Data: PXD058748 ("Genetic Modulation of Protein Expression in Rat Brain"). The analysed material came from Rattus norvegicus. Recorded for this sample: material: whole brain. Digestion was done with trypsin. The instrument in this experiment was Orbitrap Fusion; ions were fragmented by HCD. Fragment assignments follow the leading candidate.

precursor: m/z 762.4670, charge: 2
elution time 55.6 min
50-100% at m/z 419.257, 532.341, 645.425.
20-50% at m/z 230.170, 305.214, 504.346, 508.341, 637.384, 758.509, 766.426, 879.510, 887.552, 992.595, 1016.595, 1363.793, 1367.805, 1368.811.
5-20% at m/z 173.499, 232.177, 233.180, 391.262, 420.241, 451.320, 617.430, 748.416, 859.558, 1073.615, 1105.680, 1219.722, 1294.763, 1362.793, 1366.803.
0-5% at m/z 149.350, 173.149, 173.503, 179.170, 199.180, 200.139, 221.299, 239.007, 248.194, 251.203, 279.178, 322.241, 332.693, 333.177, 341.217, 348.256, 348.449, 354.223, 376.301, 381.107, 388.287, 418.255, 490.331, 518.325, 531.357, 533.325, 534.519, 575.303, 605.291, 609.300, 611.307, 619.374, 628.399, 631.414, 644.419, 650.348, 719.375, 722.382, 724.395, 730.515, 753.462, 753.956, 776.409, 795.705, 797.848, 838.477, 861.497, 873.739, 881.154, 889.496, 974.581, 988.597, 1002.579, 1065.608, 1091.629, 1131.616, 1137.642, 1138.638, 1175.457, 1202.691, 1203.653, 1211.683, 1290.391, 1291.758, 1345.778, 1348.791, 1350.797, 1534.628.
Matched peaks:
- 451.320: y1
- 508.341: y2
- 637.384: y3
- 766.426: y4
- 879.510: y5
- 992.595: y6
- 1105.680: y7
- 419.257: b1
- 532.341: b2
- 645.425: b3
- 758.509: b4
- 887.552: b5
- 1016.595: b6
- 1073.615: b7
- 490.331: y2-H2O
- 619.374: y3-H2O
- 748.416: y4-H2O
- 861.497: y5-H2O
- 974.581: y6-H2O
- 628.399: b3-NH3
- 391.262: a1
- 504.346: a2
- 617.430: a3
- 730.515: a4
- 859.558: a5
- 988.597: a6
- 753.462: parent-H2O++
- 753.956: parent-NH3++
- 305.214: tag ion
Proposed peptide: [TMTpro]-NIILEEGK[TMTpro], 0.99
Theoretical neutral mass: 1522.9216 Da
Precursor mass error: -1.4 ppm
Bond coverage: 7 of 7
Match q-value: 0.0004
Precursor neutral mass: 1522.919 Da